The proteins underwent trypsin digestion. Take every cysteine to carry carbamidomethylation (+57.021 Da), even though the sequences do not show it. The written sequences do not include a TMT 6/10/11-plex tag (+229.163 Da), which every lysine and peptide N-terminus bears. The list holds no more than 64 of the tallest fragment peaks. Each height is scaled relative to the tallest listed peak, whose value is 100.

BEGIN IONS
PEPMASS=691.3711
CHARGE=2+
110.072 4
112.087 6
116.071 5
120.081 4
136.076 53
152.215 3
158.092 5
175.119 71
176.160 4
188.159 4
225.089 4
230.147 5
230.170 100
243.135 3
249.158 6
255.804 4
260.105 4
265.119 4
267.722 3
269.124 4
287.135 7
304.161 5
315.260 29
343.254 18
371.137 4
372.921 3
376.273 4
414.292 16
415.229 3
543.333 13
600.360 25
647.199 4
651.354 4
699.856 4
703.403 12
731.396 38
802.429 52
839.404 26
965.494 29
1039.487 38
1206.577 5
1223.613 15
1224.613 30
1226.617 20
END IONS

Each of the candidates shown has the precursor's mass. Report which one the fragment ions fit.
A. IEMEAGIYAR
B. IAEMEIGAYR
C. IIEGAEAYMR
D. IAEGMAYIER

Pick D, IAEGMAYIER. A count of matched b and y ions gives 3 for A, 6 for B, 3 for C and 12 for D.

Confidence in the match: confident
Annotation: 112.087 is imm. R-NH3 | 136.076 is imm. Y | 158.092 is y1-NH3 | 175.119 is y1 | 230.170 is whole tag | 243.135 is IE internal | 260.105 is GMA internal | 287.135 is y2-NH3 | 304.161 is y2 | 315.260 is a1 | 343.254 is b1 | 414.292 is b2 | 543.333 is b3 | 600.360 is b4 | 651.354 is y5 | 703.403 is a5 | 731.396 is b5 | 802.429 is b6 | 839.404 is y7 | 965.494 is b7 | 1039.487 is y9